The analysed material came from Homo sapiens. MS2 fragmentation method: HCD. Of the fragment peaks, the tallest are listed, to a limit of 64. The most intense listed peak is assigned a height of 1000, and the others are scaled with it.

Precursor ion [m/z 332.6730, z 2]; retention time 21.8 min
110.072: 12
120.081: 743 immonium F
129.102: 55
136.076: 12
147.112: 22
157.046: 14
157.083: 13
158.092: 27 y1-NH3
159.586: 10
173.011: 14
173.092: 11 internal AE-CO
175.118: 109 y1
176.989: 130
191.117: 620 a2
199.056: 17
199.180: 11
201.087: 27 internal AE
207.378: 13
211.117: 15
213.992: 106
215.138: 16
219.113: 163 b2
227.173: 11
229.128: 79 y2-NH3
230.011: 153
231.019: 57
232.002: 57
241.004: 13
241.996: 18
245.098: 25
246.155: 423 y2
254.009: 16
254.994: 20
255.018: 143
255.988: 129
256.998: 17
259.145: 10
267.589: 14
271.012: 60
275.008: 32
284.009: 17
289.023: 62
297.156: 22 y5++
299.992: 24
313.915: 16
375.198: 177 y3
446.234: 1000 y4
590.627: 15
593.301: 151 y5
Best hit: AFAEAR (prob. 98%)
Modifications: none
Chemical formula: C29H45N9O9
Theoretical neutral mass: 663.3340 Da
Matched intensity: 72%
Residues the ladder does not order: none